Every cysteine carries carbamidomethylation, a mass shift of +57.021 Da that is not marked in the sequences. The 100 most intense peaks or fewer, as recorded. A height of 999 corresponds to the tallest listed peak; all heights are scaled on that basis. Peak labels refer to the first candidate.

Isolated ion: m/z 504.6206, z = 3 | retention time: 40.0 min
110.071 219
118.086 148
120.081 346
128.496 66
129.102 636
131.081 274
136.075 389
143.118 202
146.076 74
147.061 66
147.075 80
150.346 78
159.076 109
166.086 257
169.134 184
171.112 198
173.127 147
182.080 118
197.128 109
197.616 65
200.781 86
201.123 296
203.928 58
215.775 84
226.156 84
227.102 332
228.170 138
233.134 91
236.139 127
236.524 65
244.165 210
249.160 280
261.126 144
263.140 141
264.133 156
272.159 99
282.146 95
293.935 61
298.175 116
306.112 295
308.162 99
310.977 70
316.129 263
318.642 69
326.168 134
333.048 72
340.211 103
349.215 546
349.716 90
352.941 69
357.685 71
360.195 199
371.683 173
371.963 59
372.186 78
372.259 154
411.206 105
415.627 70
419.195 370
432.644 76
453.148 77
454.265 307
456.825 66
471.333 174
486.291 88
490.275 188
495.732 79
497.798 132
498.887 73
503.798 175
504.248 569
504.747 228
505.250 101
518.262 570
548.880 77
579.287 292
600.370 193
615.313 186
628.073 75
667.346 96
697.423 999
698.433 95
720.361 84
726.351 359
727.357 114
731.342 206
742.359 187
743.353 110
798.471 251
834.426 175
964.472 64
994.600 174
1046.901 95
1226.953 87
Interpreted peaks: y2 at 244.165 | y3 at 372.259 | y4 at 471.333 | y5 at 600.370 | y6 at 697.423 | y6 2+ at 349.215 | y7 at 798.471 | y9 at 994.600 | y9 2+ at 497.798 | b2 at 159.076 | b3 at 306.112 | b4 at 419.195 | b5 at 518.262 | b6 at 615.313 | y1-H2O at 129.102 | y2-H2O at 226.156 | y6-H2O 2+ at 340.211 | b5-CH4SO at 454.265 | a2 at 131.081 | internal PVT at 298.175 | internal PEV-H2O at 308.162 | internal PEV at 326.168 | internal M(+15.99)LV at 360.195 | y6 2+ 13C at 349.716
Peptide: SAM(+15.99)LVPVTPEVKPK, probability 99%
Chemical formula: C68H118N16O20S; Monoisotopic mass: 1510.8429 Da; Intensity explained: 39%; Protein: High mobility group nucleosome-binding domain-containing protein 5 (HMGN5, P82970); Residues: 24-37; Protein's organism: Homo sapiens; Precursor neutral mass: 1510.840 Da; Order not fixed by the main ion series: S1-A2, P13-K14

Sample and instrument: Species: Homo sapiens. The method of fragmentation was HCD.